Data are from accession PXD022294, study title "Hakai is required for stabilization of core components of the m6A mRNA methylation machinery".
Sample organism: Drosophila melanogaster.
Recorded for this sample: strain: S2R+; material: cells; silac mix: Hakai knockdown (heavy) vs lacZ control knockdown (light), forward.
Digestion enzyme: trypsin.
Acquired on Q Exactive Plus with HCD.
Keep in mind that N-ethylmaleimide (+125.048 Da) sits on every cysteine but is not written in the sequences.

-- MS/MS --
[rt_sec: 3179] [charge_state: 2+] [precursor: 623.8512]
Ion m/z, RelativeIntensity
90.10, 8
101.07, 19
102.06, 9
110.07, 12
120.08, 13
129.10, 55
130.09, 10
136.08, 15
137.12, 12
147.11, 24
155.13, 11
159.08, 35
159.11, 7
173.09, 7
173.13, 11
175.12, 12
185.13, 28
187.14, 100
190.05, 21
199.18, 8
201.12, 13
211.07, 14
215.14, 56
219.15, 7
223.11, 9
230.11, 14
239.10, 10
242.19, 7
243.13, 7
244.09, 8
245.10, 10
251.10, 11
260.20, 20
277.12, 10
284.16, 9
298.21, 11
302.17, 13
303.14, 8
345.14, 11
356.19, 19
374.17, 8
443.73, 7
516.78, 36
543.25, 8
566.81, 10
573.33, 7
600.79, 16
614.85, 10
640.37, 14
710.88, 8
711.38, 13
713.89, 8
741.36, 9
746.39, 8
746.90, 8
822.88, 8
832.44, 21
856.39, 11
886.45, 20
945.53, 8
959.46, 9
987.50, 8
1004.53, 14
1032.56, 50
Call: TLSIDEKAEIK, 99%
Molecular formula: C54H95N13O20 | Calculated monoisotopic mass: 1245.6816 Da | Error: +5.0 ppm | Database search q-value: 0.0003 | Observed mass: 1245.688 Da | Residues the ladder does not order: D5-E9
Ion assignments: 147.11 y1 | 260.20 y2 | 832.44 y7 | 945.53 y8 | 1032.56 y9 | 516.78 y9++ | 573.33 y10++ | 215.14 b2 | 302.17 b3 | 987.50 b9 | 129.10 y1-H2O | 130.09 y1-NH3 | 242.19 y2-H2O | 284.16 b3-H2O | 187.14 a2 | 614.85 p-H2O++ | 102.06 Imm-E